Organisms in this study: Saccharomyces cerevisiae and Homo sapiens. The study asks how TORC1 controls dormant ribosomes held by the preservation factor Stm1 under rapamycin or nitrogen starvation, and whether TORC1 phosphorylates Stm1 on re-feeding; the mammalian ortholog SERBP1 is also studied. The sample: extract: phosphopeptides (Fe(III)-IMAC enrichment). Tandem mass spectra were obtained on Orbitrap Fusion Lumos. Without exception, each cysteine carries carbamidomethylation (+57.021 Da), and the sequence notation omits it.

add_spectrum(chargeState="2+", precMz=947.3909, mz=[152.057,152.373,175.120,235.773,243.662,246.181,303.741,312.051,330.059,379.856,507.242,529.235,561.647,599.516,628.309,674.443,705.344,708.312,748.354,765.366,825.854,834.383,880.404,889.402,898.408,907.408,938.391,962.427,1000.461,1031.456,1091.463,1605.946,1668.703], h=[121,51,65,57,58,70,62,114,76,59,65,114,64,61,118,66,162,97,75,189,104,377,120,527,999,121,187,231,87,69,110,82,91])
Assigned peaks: no assignments
Top hit: unassigned